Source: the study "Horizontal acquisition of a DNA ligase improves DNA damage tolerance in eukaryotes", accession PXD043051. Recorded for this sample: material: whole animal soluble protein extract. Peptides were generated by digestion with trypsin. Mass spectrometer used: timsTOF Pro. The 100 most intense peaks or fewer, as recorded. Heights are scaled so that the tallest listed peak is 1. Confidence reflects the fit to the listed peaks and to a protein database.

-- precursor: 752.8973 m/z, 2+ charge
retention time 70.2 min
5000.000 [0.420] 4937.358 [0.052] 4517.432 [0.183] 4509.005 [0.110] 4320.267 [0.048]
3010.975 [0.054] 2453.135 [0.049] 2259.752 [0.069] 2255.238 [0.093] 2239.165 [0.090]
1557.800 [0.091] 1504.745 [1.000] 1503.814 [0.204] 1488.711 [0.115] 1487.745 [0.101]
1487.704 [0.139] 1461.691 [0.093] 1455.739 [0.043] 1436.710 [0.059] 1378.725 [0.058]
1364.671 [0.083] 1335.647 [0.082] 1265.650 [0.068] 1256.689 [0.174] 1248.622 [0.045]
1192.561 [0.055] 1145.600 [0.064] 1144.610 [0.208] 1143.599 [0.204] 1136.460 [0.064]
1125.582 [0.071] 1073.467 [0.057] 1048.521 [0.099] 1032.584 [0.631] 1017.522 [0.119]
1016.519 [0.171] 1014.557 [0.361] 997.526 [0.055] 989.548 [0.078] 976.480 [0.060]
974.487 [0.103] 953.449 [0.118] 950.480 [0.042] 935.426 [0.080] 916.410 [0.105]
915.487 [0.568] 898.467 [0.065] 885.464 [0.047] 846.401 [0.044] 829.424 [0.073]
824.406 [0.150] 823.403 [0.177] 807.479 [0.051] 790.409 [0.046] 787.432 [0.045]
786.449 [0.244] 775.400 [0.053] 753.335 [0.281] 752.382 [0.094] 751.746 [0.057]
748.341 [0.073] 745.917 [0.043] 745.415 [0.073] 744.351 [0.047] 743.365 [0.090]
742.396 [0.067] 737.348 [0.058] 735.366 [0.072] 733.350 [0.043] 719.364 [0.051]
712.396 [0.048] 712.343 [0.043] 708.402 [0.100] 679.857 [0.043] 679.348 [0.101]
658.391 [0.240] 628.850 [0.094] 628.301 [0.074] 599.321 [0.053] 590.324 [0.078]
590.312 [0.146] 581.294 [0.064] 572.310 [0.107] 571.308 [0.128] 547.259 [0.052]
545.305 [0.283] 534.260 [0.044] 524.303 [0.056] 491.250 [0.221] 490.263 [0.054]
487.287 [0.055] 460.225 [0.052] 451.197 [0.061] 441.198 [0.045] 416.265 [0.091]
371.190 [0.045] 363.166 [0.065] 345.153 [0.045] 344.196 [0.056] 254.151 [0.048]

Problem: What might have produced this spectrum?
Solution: FTIEVEQIEQIR (90%)

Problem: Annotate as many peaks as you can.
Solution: 915.487 [y7+], 1014.557 [y8+], 545.305 [y4+], 786.449 [y6+], 658.391 [y5+], 491.250 [b4+], 1144.610 [y9+ M+1], 1143.599 [y9+], 1256.689 [y10+], 628.850 [y10++], 416.265 [y3+], 590.324 [b5+], 829.424 [b7-H2O+], 1125.582 [y9-H2O+], 898.467 [y7-NH3+], 344.196 [b3-H2O+], 997.526 [y8-NH3+], 719.364 [b6+]

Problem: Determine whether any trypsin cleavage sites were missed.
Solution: None were missed.

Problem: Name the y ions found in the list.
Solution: y3, y4, y5, y6, y7, y8, y9 and y10.